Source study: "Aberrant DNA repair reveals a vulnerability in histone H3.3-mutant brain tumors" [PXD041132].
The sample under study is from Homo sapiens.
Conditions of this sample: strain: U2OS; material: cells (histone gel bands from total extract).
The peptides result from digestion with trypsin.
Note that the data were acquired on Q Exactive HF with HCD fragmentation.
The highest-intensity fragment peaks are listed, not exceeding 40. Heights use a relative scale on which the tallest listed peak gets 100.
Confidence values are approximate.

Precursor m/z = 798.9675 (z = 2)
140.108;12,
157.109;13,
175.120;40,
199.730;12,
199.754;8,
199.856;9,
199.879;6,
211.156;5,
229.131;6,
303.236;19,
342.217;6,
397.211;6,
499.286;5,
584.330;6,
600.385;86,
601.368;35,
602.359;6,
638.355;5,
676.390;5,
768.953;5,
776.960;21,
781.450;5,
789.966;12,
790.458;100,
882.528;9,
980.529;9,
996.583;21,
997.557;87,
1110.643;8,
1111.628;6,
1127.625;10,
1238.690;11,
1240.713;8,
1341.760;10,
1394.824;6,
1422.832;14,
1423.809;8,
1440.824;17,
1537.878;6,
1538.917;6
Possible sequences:
1. RVTIMPK[+56.0262]DIQLAR (confidence 90%)
Modifications: propionylation on K7
Precursor mass error: +1.4 ppm
Explained intensity: 76%
Cleavages seen: 11 of 12
Neutral mass: 1595.920 Da
Order not fixed by the main ion series: P6-K7
Fragment matches:
* 157.109 = y_1-H2O+
* 175.120 = y_1+
* 229.131 = y_2-NH3+
* 342.217 = y_3-NH3+
* 397.211 = PK[+56.0262]D internal
* 499.286 = b_8++
* 584.330 = b_5-NH3+
* 600.385 = y_5+
* 638.355 = PK[+56.0262]DIQ internal
* 676.390 = b_11++
* 789.966 = parent-H2O++
* 790.458 = parent-NH3++
* 882.528 = b_7+
* 980.529 = b_8-NH3+
* 996.583 = y_8+
* 997.557 = b_8+
* 1110.643 = b_9+
* 1127.625 = y_9+
* 1238.690 = b_10+
* 1240.713 = y_10+
* 1341.760 = y_11+
* 1394.824 = a_12+
* 1422.832 = b_12+
* 1423.809 = y_12-NH3+
* 1440.824 = y_12+